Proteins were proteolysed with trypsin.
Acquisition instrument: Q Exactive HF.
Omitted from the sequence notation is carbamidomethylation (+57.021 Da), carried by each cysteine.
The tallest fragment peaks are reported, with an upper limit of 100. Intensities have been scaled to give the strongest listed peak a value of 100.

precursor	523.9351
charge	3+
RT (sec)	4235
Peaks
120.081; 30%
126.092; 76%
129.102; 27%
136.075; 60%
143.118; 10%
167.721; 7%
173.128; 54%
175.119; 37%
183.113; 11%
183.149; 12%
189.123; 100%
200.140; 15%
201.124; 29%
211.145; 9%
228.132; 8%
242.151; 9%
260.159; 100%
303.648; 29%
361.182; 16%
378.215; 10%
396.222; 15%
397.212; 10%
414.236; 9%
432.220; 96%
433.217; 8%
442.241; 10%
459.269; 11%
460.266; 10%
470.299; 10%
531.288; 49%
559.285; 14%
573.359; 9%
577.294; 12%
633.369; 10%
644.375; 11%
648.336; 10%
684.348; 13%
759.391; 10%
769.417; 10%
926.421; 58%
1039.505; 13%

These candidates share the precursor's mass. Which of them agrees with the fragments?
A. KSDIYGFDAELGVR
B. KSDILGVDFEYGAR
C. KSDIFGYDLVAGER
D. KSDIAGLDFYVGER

Answer: C, KSDIFGYDLVAGER. Ion matches (b and y): 4 for A, 1 for B, 9 for C and 2 for D.

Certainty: 0.99
Marked peaks: 120.081 imm. F; 136.075 imm. Y; 175.119 y(1)+; 228.132 VAG internal; 361.182 y(3)+; 432.220 y(4)+; 531.288 y(5)+; 644.375 y(6)+; 648.336 b(6)+; 759.391 y(7)+; 926.421 b(8)+; 1039.505 b(9)+